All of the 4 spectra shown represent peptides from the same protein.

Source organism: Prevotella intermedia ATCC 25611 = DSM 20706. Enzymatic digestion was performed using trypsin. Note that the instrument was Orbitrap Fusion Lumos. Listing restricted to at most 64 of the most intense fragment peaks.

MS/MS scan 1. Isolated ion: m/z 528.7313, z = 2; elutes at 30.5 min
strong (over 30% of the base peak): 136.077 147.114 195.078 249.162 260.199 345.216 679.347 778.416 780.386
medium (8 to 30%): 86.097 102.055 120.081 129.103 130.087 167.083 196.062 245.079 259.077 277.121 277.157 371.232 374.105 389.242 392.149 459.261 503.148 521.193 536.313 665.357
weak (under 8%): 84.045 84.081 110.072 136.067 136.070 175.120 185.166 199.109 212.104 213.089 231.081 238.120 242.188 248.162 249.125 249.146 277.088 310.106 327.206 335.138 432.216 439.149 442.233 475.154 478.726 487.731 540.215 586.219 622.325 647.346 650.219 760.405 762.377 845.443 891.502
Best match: EM[Oxidation]DEFEIK
Confidence in the match: 99%
Interpreted peaks: [(147.114, "y1+"), (780.386, "y6+"), (260.199, "y2+"), (259.077, "b2-H2O+"), (86.097, "imm(L/I)"), (536.313, "y4+"), (129.103, "y1-H2O+"), (374.105, "b3-H2O+"), (130.087, "y1-NH3+"), (371.232, "y3-H2O+"), (521.193, "int. DEFE"), (665.357, "y5+"), (120.081, "imm(F)"), (392.149, "int. DEF"), (503.148, "b4-H2O+"), (102.055, "a1+"), (389.242, "y3+"), (84.081, "imm(K-NH3)"), (647.346, "y5-H2O+"), (213.089, "b2-CH4SO+"), (762.377, "y6-H2O+"), (84.045, "imm(E-H2O)"), (242.188, "y2-H2O+"), (277.088, "b2+"), (650.219, "b5-H2O+")]
Likely also present: YLVGYNPTK (2+), giving y2+ 248.162, b2+ 277.157, y3+ 345.216, y4+ 459.261, y5+ 622.325, y6+ 679.347, y7+ 778.416, y8+ 891.502

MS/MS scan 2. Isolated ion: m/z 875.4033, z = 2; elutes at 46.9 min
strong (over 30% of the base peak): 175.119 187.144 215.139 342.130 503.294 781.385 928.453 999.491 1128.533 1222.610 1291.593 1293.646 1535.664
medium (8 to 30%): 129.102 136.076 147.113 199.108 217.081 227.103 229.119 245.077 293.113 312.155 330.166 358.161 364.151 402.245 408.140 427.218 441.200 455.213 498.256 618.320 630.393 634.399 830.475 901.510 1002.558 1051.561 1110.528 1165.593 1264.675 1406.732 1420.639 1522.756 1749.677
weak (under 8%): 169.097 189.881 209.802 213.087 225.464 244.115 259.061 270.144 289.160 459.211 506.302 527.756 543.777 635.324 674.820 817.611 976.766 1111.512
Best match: TLDEYEAFYDTINR
Confidence in the match: 99%
Interpreted peaks: [(187.144, "a2+"), (999.491, "y8+"), (928.453, "y7+"), (1128.533, "y9+"), (1291.593, "y10+"), (503.294, "y4+"), (781.385, "y6+"), (175.119, "y1+"), (1535.664, "y12+"), (215.139, "b2+"), (330.166, "b3+"), (136.076, "imm(Y)"), (618.320, "y5+"), (245.077, "int. DE"), (1420.639, "y11+"), (408.140, "int. DEY"), (293.113, "int. EY"), (312.155, "b3-H2O+"), (229.119, "int. LD"), (364.151, "int. YEA"), (402.245, "y3+"), (358.161, "int. LDE"), (1110.528, "y9-H2O+"), (441.200, "b4-H2O+"), (217.081, "int. DT"), (1111.512, "y9-NH3+"), (459.211, "b4+"), (289.160, "y2+")]

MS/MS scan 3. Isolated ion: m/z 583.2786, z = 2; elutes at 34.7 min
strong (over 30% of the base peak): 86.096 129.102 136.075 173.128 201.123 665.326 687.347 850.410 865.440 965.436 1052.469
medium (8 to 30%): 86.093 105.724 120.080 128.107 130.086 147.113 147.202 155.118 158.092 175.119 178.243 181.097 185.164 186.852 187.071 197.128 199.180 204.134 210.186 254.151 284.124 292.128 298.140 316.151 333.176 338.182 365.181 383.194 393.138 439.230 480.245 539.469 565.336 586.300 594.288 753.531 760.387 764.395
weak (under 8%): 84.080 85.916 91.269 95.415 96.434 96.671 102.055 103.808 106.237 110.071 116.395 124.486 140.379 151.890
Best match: LSDYTFTYR
Confidence in the match: 99%
Interpreted peaks: [(86.096, "imm(L/I)"), (965.436, "y7+"), (687.347, "y5+"), (1052.469, "y8+"), (850.410, "y6+"), (136.075, "imm(Y)"), (173.128, "a2+"), (201.123, "b2+"), (586.300, "y4+"), (120.080, "imm(F)"), (175.119, "y1+"), (298.140, "b3-H2O+"), (439.230, "y3+"), (338.182, "y2+"), (316.151, "b3+"), (158.092, "y1-NH3+")]
Likely also present: EGITVANFEGK (2+), giving y1+ 147.113, b2+ 187.071, y2+ 204.134, y3+ 333.176, y4+ 480.245, y5+ 594.288, y6+ 665.326, y7+ 764.395, y8+ 865.440

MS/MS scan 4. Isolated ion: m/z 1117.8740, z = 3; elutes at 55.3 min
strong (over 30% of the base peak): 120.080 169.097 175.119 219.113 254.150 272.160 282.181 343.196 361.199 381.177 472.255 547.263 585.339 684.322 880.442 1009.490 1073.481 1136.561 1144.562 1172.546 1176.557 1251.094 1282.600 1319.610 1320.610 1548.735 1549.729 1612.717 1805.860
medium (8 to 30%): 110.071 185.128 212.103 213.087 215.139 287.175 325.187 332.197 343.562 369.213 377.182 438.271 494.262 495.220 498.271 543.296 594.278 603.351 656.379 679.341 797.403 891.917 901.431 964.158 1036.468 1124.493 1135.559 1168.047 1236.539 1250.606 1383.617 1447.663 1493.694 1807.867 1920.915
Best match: FALGTLANPDPAISNSGLTQFYEM[Oxidation]LHGEWR
Confidence in the match: 99%
Interpreted peaks: [(547.263, "y4+"), (1176.557, "y20++"), (684.322, "y5+"), (219.113, "b2+"), (361.199, "y2+"), (381.177, "int. PDPA"), (1144.562, "y20-CH4SO++"), (1320.610, "y10-CH4SO+ isotope"), (169.097, "int. PA"), (1282.600, "y22++"), (120.080, "imm(F)"), (254.150, "int. LGT-H2O"), (175.119, "y1+"), (585.339, "b6-H2O+"), (1612.717, "y12+"), (1009.490, "y8-CH4SO+"), (1073.481, "y8+"), (282.181, "int. PAI"), (1319.610, "y10-CH4SO+"), (1805.860, "y15-CH4SO+"), (272.160, "int. LGT"), (1172.546, "y9-CH4SO+"), (880.442, "y7-CH4SO+"), (472.255, "b5-H2O+"), (343.196, "int. LTQ"), (1383.617, "y10+"), (656.379, "b7-H2O+"), (213.087, "int. PD"), (185.128, "int. AL"), (1236.539, "y9+"), (797.403, "y6+"), (332.197, "b3+"), (212.103, "int. NP"), (110.071, "imm(H)"), (325.187, "int. LTQ-H2O"), (891.917, "y14++"), (369.213, "int. PAIS"), (603.351, "b6+"), (1168.047, "y20-NH3++"), (494.262, "int. PDPAI"), (215.139, "int. TL"), (377.182, "int. TQF")]

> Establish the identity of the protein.
Uncharacterized protein (CUB97_09340, A0A2M8MB08).

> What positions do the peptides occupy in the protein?
FALGTLANPDPAISNSGLTQFYEMLHGEWR (67-96), LSDYTFTYR (295-303), EMDEFEIK (657-664), TLDEYEAFYDTINR (869-882).

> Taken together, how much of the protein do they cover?
The protein has 1131 residues and they cover 61 of them (5%).